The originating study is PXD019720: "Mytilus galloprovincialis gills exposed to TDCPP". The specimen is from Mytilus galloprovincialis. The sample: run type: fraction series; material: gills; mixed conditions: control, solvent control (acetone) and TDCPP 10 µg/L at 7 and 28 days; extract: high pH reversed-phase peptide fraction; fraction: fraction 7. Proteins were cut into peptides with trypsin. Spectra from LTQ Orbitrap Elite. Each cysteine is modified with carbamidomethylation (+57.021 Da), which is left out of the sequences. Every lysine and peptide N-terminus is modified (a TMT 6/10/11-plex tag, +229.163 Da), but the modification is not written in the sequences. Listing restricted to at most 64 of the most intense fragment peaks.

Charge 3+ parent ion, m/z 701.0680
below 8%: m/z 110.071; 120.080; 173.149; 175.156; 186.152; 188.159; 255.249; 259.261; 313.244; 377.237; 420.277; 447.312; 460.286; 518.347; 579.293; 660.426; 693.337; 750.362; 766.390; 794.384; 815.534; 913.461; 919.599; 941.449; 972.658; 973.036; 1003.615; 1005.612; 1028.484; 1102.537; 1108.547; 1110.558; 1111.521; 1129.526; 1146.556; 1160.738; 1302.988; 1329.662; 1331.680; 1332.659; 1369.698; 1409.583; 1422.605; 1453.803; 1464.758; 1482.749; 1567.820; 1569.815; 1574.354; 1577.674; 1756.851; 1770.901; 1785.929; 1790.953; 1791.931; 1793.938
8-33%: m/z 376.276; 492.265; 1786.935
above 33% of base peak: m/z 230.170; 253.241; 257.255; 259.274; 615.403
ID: FDSNTFSTKPAAK (0.99)
Chemical formula: C87[13C]12H156N19[15N]3O27 | Monoisotopic mass: 2100.1824 Da | Cleavages seen: 12 of 12 | Neutral mass: 2100.182 Da | Residues whose order the peaks leave open: none
Fragment annotation: 120.080 imm. F; 230.170 whole tag; 376.276 y1+; 377.237 b1+; 447.312 y2+; 492.265 b2+; 518.347 y3+; 579.293 b3+; 615.403 y4+; 693.337 b4+; 766.390 a5+; 794.384 b5+; 913.461 a6+; 941.449 b6+; 972.658 y5+; 1028.484 b7+; 1111.521 b8-H2O+; 1129.526 b8+; 1160.738 y7+